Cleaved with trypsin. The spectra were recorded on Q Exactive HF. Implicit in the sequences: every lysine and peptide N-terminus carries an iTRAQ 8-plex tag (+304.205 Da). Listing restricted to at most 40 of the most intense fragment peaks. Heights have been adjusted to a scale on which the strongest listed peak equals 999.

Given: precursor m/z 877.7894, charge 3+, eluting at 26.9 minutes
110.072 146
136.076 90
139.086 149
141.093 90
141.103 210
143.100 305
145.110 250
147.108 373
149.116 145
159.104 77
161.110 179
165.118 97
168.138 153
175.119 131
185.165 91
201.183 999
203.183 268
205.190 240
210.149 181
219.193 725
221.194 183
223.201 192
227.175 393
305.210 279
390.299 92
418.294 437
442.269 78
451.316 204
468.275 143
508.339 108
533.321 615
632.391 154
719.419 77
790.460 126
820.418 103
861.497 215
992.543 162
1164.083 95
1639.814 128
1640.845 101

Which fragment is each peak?
y1 451.32; y2 508.34; y11 1639.81; y11++ 820.42; b1 418.29; b2 533.32; b3 632.39; b4 719.42; b5 790.46; b6 861.50; b7 992.54; a1 390.30; whole tag 305.21

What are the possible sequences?
1. IDVSAAMPFTDEQREEGK (confidence 99%)

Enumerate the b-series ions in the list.
b1, b2, b3, b4, b5, b6 and b7.

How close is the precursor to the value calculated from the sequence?
Referenced to the computed m/z of 877.7897, the error is -0.3 ppm.